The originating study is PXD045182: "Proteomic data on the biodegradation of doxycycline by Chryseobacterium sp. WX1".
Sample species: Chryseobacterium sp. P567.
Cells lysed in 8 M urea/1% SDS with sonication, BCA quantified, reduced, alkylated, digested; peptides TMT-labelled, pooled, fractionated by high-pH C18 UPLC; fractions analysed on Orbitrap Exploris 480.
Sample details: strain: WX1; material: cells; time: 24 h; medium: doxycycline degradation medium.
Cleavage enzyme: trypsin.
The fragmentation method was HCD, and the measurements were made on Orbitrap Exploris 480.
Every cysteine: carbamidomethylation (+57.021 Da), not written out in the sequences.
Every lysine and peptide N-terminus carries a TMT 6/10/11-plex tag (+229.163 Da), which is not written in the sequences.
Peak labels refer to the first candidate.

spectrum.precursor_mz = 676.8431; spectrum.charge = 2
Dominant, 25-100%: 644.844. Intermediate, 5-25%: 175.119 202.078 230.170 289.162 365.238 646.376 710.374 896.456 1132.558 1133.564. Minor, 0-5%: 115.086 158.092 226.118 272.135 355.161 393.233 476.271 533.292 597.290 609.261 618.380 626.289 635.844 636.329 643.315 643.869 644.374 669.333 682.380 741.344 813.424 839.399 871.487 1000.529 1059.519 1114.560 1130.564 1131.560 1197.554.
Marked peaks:
mz,ion
158.09,y1-NH3
175.12,y1
230.17,cleaved tag
272.14,y2-NH3
289.16,y2
355.16,int PQE
365.24,a1
393.23,b1
476.27,b2-CH4SO
533.29,b3-CH4SO
597.29,b3
626.29,y5-NH3
643.32,y5
644.84,prec-CH4SO^2+
646.38,b4-CH4SO
682.38,a4
710.37,b4
813.42,y7
871.49,b6-CH4SO
896.46,y8-CH4SO
1000.53,b7-CH4SO
Candidates, best first:
  YM(+15.99)GLPQENR | 99%
Mods: oxidation on M2; Calculated mass: 1351.6757 Da; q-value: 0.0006; Neutral mass: 1351.672 Da